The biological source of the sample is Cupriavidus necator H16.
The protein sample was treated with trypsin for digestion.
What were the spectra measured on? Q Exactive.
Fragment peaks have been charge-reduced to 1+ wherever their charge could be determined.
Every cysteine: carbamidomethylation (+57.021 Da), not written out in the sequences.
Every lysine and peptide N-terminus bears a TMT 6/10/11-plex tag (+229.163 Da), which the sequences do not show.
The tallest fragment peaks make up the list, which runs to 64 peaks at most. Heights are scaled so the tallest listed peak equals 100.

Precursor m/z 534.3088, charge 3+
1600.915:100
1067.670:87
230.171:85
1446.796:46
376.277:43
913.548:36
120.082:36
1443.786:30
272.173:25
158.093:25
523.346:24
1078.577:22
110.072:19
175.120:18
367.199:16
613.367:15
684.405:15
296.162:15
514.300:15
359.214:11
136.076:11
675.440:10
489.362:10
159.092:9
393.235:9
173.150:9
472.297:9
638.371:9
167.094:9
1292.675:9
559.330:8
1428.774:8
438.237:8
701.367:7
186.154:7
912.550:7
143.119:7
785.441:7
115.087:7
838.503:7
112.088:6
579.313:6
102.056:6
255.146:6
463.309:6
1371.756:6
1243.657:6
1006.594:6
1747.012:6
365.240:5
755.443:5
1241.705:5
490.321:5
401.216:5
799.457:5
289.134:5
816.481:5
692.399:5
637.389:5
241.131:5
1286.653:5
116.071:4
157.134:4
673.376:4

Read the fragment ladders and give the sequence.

Precursor at m/z 534.3088 and 3+, hence neutral mass 1599.905 Da.

We read the y series from the C-terminus, starting from water plus a proton (19.018):
y1 376.277: +357.259 = K(+229.16)
y2 523.346: +147.069 = F
y3 638.371: +115.025 = D
y4 785.441: +147.070 = F
MH+ - last y ion: 815.47 = unidentified residues

b series from the N-terminal end, starting value H+ (1.007):
b1 359.214: +358.207 = E with the terminal +229.16
b2 472.297: +113.083 = L/I
b3 559.330: +87.033 = S
b5 816.481: +257.151 = possibly R + T
b7 1078.577: +262.096 = possibly D + F, or M + M
Last b ion to MH+ minus water: 504.32 = possibly F + K(+229.16)

Partial sequence: ELS<gap 257.151>FDFK. L = Leu or Ile.

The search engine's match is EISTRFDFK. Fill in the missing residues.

The gap of 257.151 is TR, calculated 257.149.
Total: 1599.903 Da calculated, 1599.905 Da from the precursor.

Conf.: 99%
Peak labels:
- immonium E, 102.056
- immonium R-17, 112.088
- immonium F, 120.082
- intact tag, 230.171
- b1, 359.214
- y1, 376.277
- b2, 472.297
- y2, 523.346
- b3, 559.330
- y3, 638.371
- y4, 785.441
- b5-17, 799.457
- b5, 816.481
- b7, 1078.577
- parent, 1600.915